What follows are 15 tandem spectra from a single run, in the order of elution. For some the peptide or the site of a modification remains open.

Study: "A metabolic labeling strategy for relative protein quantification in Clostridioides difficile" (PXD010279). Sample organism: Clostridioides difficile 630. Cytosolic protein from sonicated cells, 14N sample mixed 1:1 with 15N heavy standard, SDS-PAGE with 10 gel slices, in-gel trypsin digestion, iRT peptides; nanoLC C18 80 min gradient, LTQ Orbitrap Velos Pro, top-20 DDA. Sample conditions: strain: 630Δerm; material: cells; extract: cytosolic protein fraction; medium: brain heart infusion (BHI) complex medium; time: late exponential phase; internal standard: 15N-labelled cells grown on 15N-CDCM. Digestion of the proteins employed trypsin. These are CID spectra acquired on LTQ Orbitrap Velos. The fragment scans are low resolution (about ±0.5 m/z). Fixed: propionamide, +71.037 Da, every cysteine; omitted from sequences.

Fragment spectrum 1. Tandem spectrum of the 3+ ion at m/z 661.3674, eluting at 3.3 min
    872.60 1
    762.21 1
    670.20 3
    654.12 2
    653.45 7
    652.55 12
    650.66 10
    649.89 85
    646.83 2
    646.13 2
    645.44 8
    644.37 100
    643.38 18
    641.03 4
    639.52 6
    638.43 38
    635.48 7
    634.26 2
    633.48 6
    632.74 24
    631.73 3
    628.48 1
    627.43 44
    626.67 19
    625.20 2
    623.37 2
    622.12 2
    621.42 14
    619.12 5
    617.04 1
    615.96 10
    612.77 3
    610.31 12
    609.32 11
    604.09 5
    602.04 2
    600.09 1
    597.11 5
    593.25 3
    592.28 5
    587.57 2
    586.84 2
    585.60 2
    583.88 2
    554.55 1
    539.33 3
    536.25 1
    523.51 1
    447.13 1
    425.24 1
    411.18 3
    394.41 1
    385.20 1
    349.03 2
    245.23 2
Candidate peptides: unknown

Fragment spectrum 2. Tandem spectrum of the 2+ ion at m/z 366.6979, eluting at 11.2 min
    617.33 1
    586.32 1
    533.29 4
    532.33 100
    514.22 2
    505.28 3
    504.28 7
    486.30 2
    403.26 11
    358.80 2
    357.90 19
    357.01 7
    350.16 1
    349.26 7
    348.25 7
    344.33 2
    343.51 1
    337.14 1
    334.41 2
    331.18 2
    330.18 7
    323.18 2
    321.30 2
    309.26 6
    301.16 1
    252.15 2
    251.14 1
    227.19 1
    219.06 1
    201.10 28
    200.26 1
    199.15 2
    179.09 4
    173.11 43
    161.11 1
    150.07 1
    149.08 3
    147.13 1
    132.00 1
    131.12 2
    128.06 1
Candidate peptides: {"SIEGAQK": "60%"}
Identified fragments:
y5: 532.33
a2: 173.11
b2: 201.10
prec-H2O 2+: 357.90
y4: 403.26
b3: 330.18
y5 13C: 533.29

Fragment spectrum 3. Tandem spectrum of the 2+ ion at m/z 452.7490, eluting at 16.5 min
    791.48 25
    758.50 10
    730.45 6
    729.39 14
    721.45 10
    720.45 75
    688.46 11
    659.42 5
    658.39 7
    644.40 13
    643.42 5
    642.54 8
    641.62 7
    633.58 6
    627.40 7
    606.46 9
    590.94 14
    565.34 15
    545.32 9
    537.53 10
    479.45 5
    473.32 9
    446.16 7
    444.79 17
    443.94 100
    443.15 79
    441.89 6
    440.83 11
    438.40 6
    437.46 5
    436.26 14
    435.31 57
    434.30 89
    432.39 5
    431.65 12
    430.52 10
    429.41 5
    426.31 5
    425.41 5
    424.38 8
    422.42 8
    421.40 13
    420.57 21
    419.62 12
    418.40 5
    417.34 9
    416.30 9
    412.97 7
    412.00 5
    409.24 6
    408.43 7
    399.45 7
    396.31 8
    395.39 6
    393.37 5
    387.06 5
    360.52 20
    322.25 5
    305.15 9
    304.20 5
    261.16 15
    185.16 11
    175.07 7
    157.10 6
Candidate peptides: {"IANM(ox)VVNK": "95%"}
Error: -1.5 ppm; Matched intensity: 32%; From protein: DNA 3'-5' helicase (CD630_07490, Q189U3)
Identified fragments:
prec-H2O 2+: 443.94
y6: 720.45
y7: 791.48
y2: 261.16
b6: 644.40
b2: 185.16
y6 13C: 721.45
b7: 758.50
b5: 545.32
y5: 606.46
y7 2+: 396.31
b4: 446.16
b6-NH3: 627.40

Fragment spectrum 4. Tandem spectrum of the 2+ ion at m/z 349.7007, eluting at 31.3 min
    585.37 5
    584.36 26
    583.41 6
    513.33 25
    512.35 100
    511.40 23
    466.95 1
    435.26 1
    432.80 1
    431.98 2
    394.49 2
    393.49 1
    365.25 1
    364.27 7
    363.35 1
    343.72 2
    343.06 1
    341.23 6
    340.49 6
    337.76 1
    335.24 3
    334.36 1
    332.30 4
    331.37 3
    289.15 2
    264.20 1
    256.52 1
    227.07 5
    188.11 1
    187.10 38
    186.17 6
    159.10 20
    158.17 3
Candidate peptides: no confident match

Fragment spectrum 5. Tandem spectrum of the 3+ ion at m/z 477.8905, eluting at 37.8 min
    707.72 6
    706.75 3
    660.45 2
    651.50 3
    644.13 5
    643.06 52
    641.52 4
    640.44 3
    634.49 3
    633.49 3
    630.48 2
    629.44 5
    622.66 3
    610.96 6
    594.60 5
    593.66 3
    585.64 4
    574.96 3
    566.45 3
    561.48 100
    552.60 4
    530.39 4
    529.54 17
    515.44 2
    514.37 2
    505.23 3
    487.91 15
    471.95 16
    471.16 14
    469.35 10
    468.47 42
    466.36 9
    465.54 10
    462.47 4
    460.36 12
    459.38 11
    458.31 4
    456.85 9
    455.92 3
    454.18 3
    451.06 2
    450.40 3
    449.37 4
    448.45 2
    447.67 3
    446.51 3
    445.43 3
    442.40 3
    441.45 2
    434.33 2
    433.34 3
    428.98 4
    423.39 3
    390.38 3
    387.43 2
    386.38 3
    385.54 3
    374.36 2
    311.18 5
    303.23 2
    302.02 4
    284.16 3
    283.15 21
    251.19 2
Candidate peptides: {"FYM(ox)GGINKDNEK": "90%"}
Error: -0.2 ppm; Matched intensity: 45%; From protein: Uncharacterized protein (CD630_27160, Q183F1)
Identified fragments:
y10 2+: 561.48
y11 2+: 643.06
a2: 283.15
prec-H2O 3+: 471.95
y9 2+: 487.91
y8 2+: 459.38
b2: 311.18
y4: 505.23

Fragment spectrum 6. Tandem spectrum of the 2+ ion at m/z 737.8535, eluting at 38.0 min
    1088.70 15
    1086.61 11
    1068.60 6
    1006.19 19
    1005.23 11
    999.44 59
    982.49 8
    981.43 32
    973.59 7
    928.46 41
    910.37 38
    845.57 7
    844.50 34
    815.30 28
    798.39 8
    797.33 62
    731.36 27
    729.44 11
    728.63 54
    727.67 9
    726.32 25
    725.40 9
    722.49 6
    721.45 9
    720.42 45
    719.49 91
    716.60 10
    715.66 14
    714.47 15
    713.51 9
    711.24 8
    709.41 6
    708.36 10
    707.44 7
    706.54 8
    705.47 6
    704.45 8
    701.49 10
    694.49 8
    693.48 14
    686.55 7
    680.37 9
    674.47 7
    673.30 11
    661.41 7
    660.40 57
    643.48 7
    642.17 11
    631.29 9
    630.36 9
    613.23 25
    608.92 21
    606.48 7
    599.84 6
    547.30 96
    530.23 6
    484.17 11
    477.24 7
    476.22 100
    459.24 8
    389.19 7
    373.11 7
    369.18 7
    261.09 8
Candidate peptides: {"EEQDELALASQNK": "99%"}
Error: -1.5 ppm; Matched intensity: 67%; From protein: Acetyl-CoA acetyltransferase (thlA, Q18AR0)
Identified fragments:
y4: 476.22
y5: 547.30
b7-H2O: 797.33
b9: 999.44
y6: 660.40
prec-H2O 2+: 728.63
b8: 928.46
b8-H2O: 910.37
y8: 844.50
b9-H2O: 981.43
b7: 815.30
y7: 731.36
b6-H2O: 726.32
b5-H2O: 613.23
y11 2+: 608.92
y10: 1088.70
y12 2+: 673.30
b4-H2O: 484.17
b10: 1086.61
b5: 631.29
y4-NH3: 459.24
y2: 261.09
y9: 973.59
y3: 389.19
y6-NH3: 643.48
y8 13C: 845.57
y4 13C: 477.24
y6 13C: 661.41
b3-H2O: 369.18
y5-NH3: 530.23
b10-H2O: 1068.60
y11-H2O 2+: 599.84

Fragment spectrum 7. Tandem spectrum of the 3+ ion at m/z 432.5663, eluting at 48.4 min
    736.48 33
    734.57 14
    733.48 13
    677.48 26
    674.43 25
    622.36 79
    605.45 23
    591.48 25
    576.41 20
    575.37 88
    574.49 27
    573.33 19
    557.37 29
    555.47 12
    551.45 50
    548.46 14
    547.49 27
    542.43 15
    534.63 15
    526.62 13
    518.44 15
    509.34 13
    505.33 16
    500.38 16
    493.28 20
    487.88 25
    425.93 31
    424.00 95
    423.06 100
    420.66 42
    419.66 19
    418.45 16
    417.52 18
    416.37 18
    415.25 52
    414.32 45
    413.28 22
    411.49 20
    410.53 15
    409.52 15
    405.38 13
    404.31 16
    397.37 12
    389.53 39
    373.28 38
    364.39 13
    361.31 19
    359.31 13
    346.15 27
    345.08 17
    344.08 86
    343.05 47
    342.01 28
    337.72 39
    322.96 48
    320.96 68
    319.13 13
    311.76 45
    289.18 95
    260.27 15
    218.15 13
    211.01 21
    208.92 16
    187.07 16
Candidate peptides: {"TTTTIGVADAFAK": "99%"}
Error: +0.1 ppm; Matched intensity: 23%; From protein: Formate--tetrahydrofolate ligase (fhs, Q189R2)
Identified fragments:
b6 or b12 2+: 575.37
y6: 622.36
y5: 551.45
y6 2+: 311.76
b7 2+: 337.72
b8 2+: 373.28
y11 2+: 547.49
b7: 674.43
y7 2+: 361.31
b5: 518.44
y2: 218.15

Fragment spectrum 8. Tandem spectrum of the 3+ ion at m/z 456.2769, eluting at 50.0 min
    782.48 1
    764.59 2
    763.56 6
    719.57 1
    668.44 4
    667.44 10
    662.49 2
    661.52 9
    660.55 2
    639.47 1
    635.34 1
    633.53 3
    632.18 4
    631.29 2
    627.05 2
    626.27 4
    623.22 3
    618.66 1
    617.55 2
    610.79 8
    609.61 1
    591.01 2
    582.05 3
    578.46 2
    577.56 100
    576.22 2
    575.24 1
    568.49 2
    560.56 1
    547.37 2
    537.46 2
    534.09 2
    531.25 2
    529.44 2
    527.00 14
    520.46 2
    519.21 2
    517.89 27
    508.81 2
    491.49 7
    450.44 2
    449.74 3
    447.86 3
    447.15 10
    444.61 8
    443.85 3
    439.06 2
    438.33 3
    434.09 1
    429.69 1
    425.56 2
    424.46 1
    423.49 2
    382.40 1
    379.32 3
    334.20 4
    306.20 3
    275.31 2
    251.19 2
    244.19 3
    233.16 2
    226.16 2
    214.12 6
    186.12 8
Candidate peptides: unknown

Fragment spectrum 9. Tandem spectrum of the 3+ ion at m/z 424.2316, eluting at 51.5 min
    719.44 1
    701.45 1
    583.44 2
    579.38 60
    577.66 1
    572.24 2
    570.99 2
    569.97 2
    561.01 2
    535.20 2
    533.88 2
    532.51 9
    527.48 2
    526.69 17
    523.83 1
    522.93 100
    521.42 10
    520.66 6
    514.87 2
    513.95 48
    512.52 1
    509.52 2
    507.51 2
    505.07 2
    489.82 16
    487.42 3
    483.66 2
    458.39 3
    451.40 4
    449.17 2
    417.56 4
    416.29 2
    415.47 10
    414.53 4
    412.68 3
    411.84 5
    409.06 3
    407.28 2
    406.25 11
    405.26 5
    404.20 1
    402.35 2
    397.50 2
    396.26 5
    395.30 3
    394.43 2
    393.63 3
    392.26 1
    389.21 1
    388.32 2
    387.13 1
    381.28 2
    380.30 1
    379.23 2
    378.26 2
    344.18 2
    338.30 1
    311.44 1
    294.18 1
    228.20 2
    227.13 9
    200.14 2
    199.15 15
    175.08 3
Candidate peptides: {"IIEEHNLQFK": "95%"}
Error: +1.0 ppm; Matched intensity: 58%; From protein: Iron-sulfur protein (CD630_07300, Q189S3)
Identified fragments:
y8 2+: 522.93
y9 2+: 579.38
y8-H2O 2+: 513.95
a2: 199.15
b2: 227.13
y3-NH3: 405.26
y7 2+: 458.39
y6 2+: 393.63
y4: 535.20

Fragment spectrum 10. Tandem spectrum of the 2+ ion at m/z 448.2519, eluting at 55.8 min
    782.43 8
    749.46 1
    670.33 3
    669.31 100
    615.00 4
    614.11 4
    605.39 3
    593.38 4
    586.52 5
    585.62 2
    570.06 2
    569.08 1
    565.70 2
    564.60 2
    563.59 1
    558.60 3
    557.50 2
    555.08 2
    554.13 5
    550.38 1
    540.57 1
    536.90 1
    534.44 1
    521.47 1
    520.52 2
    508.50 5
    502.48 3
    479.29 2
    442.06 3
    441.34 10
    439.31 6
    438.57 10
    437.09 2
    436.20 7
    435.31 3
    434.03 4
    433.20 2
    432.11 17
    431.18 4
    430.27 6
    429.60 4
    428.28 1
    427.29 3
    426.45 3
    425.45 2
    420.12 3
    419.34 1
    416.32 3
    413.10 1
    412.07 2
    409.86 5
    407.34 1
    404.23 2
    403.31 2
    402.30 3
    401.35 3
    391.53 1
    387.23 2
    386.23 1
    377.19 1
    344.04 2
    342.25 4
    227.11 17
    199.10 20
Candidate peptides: {"IIDIFM(ox)K": "75%"}
Identified fragments:
y5: 669.31
a2: 199.10
b2: 227.11
y3: 441.34
y6: 782.43
b3: 342.25
y5 13C: 670.33

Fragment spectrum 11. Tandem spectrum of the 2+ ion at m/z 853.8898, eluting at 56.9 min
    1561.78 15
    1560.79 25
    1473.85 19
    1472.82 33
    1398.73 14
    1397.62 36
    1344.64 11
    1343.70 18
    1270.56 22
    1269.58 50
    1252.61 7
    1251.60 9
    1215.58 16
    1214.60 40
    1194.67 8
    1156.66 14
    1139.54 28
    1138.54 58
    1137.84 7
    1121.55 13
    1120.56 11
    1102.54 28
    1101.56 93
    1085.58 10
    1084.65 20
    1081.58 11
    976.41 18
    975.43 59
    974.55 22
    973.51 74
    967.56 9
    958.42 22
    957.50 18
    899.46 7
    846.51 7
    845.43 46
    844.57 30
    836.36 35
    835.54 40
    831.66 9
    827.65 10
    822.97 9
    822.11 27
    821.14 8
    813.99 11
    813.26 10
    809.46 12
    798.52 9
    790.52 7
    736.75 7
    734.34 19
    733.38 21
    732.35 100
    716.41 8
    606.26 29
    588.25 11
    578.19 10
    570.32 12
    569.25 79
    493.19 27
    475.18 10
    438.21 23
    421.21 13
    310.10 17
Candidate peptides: {"SM(ox)EEIQQLYMQYK": "99%"}
Error: -2.4 ppm; Matched intensity: 79%; From protein: glutamine synthetase (glnA, Q18BL0)
Identified fragments:
y5: 732.35
y8: 1101.56
y4: 569.25
y7: 973.51
b8: 975.43
b9: 1138.54
b10: 1269.58
y6: 845.43
y9: 1214.60
b11: 1397.62
y11: 1472.82
b5: 606.26
y8 13C: 1102.54
b9 13C: 1139.54
b4: 493.19
b12: 1560.79
y3: 438.21
b10 13C: 1270.56
y7 13C: 974.55
b8-NH3: 958.42
y5 13C: 733.38
b6: 734.34
y11 13C: 1473.85
b8-H2O: 957.50
y10: 1343.70
b8 13C: 976.41
y2: 310.10
y9 13C: 1215.58
b12 13C: 1561.78
b11 13C: 1398.73
b9-NH3: 1121.55
y3-NH3: 421.21
y4 13C: 570.32
b5-H2O: 588.25
b9-H2O: 1120.56
y10 13C: 1344.64
b4-H2O: 475.18
a5: 578.19
b10-H2O: 1251.60
b6-H2O: 716.41
y6 13C: 846.51
y11 2+: 736.75

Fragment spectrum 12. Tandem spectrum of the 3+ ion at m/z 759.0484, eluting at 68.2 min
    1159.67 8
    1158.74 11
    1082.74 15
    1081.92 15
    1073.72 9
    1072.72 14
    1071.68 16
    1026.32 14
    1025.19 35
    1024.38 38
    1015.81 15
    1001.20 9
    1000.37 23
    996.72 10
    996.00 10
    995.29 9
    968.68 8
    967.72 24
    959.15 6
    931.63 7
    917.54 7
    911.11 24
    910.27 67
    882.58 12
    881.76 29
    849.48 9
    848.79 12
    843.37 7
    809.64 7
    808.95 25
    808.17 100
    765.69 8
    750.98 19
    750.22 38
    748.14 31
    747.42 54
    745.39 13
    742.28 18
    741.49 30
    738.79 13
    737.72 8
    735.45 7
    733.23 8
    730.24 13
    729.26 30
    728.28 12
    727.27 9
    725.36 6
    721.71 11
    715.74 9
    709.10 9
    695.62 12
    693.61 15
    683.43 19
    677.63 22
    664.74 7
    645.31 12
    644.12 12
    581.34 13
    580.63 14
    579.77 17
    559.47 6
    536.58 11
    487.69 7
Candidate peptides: {"LDGGNGFTGANISPHYDSLLVK": "99%"}
Error: -2.1 ppm; Matched intensity: 33%; From protein: Pyruvate carboxylase (pycA, Q18CA4)
Identified fragments:
y15 2+: 808.17
y17 2+: 910.27
y20 2+: 1024.38
y13 2+: 729.26
y16 2+: 881.76
y9: 1071.68
y12 2+: 693.61
y21 2+: 1081.92
b8-NH3: 745.39
y10: 1158.74
y19 2+: 996.00
y10 13C: 1159.67
y8 2+: 487.69
b19 2+: 959.15

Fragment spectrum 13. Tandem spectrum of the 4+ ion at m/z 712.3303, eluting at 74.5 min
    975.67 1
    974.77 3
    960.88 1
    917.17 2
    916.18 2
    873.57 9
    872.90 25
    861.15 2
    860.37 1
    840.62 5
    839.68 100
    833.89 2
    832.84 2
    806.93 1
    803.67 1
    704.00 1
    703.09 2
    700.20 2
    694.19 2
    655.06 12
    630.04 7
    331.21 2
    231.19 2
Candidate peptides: no reliable match

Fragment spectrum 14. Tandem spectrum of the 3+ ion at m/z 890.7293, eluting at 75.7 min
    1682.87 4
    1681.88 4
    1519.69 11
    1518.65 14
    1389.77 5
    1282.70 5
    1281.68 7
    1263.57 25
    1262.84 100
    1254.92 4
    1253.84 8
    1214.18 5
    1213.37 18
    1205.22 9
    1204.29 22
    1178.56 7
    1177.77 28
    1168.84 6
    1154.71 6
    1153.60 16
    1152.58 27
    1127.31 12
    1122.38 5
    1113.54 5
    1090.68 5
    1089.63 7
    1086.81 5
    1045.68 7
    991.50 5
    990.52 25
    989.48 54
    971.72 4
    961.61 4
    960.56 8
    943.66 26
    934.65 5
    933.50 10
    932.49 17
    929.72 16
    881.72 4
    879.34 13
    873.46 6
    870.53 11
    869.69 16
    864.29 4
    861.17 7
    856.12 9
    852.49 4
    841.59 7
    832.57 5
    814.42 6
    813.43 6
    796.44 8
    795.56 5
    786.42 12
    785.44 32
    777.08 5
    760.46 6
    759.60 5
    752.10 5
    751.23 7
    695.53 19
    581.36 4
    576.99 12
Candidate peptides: {"GPSWANSLFEDNAEYGFGM(ox)YTAVK": "99%"}
Error: -3.1 ppm; Matched intensity: 78%; From protein: Pyruvate:ferredoxin oxidoreductase (pfo, Q183B6)
Identified fragments:
b23 2+: 1262.84
y9: 989.48
y7: 785.44
b21 2+: 1177.77
y10: 1152.58
b17 2+: 943.66
y9 13C: 990.52
y11-H2O: 1263.57
b22-H2O 2+: 1204.29
b13 2+: 695.53
b22 2+: 1213.37
y8: 932.49
y16 2+: 929.72
y10 13C: 1153.60
b14: 1518.65
y7 13C: 786.42
b20 2+: 1127.31
y10 2+: 576.99
b14 13C: 1519.69
y8 13C: 933.50
y15 2+: 856.12
b23-H2O 2+: 1253.84
b9: 960.56
b8-NH3: 796.44
y11: 1281.68
b19 2+: 1045.68
b10: 1089.63
b15 2+: 841.59
b8: 813.43
y11 13C: 1282.70
b15-H2O 2+: 832.57
b13: 1389.77
b10 13C: 1090.68
b15: 1681.88
b15 13C: 1682.87
b9 13C: 961.61
y5: 581.36

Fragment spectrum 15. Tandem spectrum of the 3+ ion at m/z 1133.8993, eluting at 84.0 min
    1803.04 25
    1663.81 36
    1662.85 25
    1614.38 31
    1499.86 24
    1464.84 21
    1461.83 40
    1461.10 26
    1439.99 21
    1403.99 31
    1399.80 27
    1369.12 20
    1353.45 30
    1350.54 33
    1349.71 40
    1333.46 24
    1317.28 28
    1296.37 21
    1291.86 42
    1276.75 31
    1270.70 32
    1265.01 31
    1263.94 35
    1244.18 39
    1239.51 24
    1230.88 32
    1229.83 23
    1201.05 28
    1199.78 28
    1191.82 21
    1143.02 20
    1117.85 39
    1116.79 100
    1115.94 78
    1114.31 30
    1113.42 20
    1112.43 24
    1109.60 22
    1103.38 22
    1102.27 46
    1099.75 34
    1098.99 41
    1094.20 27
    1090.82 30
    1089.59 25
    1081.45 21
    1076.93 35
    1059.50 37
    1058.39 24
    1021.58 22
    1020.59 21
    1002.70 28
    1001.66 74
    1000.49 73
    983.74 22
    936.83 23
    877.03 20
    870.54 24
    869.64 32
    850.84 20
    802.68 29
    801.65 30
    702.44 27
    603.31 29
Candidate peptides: not identified